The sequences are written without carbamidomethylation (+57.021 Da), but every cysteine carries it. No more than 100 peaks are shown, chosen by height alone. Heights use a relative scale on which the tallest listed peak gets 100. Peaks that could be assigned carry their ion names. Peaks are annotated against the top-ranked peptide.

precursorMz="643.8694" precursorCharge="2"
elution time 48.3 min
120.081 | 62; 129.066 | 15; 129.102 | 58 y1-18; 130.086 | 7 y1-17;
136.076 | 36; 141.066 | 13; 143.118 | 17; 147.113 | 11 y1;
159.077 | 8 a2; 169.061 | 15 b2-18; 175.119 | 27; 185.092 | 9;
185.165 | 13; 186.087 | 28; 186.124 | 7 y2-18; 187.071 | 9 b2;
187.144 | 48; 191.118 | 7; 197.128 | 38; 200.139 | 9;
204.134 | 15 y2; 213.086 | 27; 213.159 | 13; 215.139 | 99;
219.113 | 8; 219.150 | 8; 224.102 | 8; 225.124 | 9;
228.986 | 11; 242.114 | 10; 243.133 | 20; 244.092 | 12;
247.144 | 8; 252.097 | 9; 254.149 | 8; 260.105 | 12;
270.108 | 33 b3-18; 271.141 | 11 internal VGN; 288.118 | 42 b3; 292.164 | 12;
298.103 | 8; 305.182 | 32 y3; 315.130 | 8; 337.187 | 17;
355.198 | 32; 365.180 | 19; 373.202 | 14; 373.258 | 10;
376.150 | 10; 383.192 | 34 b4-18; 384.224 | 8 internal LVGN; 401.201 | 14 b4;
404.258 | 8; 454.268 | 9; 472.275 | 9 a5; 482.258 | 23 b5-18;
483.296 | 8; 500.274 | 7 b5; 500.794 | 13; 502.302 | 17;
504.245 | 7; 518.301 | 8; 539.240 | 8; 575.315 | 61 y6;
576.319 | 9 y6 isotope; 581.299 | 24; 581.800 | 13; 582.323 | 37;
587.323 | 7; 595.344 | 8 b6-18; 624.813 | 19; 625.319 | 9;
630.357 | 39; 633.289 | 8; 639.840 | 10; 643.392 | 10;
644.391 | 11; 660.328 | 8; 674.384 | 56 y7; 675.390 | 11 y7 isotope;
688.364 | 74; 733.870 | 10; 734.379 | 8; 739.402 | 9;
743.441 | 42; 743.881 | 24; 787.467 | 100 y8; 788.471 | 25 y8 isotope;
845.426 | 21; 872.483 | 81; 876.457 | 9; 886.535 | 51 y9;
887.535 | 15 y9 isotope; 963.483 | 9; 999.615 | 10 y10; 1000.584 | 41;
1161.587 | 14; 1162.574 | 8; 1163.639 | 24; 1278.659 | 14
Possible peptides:
1. EGTLVLVGNVTGK (99%)
Mods: none | Molecular formula: C56H99N15O19 | Calculated monoisotopic mass: 1285.7242 Da | Share of listed intensity explained: 33% | Cleavages seen: 9 of 12 | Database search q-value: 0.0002 | Precursor neutral mass: 1285.724 Da | Order not shown by the fragments: E1-G2, G8-V10

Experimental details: Cleavage enzyme: trypsin. Acquired on Orbitrap Exploris 480 with HCD.